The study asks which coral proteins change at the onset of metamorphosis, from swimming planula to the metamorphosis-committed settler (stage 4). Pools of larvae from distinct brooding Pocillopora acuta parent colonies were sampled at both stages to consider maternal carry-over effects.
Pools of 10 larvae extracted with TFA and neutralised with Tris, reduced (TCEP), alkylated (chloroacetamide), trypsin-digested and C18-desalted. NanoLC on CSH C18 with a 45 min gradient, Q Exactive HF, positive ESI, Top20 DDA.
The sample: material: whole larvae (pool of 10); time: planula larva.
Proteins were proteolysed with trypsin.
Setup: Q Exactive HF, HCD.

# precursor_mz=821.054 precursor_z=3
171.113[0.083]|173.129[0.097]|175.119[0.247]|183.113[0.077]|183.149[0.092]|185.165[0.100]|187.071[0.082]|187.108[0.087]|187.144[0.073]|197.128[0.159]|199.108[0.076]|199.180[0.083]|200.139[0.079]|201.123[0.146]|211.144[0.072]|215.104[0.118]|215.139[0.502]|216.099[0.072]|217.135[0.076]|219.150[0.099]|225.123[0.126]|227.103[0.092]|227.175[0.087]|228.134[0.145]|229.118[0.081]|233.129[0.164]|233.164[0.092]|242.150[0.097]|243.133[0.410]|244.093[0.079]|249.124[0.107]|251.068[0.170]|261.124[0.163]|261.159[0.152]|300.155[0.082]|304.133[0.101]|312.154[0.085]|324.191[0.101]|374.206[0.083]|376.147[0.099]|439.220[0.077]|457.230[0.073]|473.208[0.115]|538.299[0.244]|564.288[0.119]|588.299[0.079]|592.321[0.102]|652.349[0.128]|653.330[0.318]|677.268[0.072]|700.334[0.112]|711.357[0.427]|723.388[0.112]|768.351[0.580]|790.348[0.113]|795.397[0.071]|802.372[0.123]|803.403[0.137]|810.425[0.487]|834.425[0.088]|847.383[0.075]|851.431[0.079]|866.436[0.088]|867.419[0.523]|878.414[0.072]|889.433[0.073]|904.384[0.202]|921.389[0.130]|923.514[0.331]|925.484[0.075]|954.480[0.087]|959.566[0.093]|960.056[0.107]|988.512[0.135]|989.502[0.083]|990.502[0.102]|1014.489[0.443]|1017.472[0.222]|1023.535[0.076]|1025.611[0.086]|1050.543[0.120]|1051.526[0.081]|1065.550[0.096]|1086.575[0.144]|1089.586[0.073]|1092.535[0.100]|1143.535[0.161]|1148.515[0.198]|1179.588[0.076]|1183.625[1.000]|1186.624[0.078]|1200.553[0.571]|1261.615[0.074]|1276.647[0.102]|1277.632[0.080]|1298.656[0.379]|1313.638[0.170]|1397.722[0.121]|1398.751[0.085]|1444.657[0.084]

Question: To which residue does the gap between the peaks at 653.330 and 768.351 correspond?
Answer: The gap comes to 115.021. The residue that fits is aspartate (D), residue mass 115.027.

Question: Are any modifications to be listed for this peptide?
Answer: Yes, the peptide bears oxidation on M5 and oxidation on M8.

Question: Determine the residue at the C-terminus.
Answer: Arginine [R].

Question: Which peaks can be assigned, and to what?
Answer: 768.35 is y6, 1200.55 is y10, 867.42 is y7, 1014.49 is y8, 653.33 is y5, 175.12 is y1, 538.30 is y4, 1017.47 is b10, 904.38 is b9, 1148.52 is b11, 1313.64 is y11, 1143.54 is y9, 228.13 is b3, 473.21 is internal VPM[Oxidation]E, 700.33 is b7, 304.13 is internal VM[Oxidation]G, 1444.66 is y12, 300.16 is internal LGE, 200.14 is a3, 1261.62 is b12, 677.27 is internal PM[Oxidation]EVM[Oxidation]G

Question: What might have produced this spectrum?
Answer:
#1 AGVPM[Oxidation]EVM[Oxidation]GLMLGEFVDDYTVR (99%)